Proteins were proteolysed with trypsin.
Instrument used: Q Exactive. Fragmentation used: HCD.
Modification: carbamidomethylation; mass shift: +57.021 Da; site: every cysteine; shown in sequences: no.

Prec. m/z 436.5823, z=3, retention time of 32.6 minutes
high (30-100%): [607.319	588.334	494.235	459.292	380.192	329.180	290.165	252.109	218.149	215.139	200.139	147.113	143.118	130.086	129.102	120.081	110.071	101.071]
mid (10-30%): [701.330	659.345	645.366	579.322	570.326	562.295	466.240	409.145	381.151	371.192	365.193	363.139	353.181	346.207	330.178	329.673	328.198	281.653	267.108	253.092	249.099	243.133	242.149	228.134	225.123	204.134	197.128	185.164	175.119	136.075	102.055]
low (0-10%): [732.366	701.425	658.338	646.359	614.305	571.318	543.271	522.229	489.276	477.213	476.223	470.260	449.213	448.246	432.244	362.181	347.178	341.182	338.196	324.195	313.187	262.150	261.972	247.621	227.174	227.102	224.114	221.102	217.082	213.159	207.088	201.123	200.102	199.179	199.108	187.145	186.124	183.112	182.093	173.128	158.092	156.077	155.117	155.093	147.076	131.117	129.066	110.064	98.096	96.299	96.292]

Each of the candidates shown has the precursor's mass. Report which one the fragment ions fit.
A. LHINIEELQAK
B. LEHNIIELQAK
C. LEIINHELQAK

(B)

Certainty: 99%
Peak assignments: Imm-Q at 101.071, Imm-E at 102.055, Imm-H at 110.071, y1-H2O at 129.102, y1-NH3 at 130.086, y1 at 147.113, y2-H2O at 200.139, y2-NH3 at 201.123, a2 at 215.139, y2 at 218.149, b2-H2O at 225.123, b2 at 243.133, b4 2+ at 247.621, internal LQA at 313.187, y3-H2O at 328.198, y3-NH3 at 329.180, y3 at 346.207, internal ELQ-H2O at 353.181, b3-H2O at 362.181, internal EHN-H2O at 363.139, internal HNI at 365.193, internal ELQ at 371.192, b3 at 380.192, internal EHN at 381.151, y4 at 459.292, a4 at 466.240, internal NIIE at 470.260, b4-H2O at 476.223, b4-NH3 at 477.213, b4 at 494.235, y5-H2O at 570.326, a5 at 579.322, y5 at 588.334, b5 at 607.319, y6 at 701.425